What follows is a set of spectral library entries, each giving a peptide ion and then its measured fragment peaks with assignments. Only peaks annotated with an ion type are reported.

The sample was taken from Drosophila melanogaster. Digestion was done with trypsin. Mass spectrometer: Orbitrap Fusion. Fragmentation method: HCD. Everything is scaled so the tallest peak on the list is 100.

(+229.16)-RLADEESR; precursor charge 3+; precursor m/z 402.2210
112.0869	36	imm(R-NH3)
158.0920	47	y1-NH3
175.1187	46	y1
193.6391	22	b1(2+)
230.1698	13	cleaved tag
245.1239	31	y2-NH3
262.1500	100	y2
285.6982	17	b3(2+)
343.2122	99	b4(2+)
391.1918	35	y3
407.7346	28	b5(2+)
472.2550	28	b6(2+)
482.3280	65	b2-NH3
502.2253	27	y4-H2O
520.2354	51	y4
553.3677	12	b3-NH3
635.2615	50	y5
668.3905	27	b4-NH3
706.2990	19	y6
Assignment confidence: firm, 99%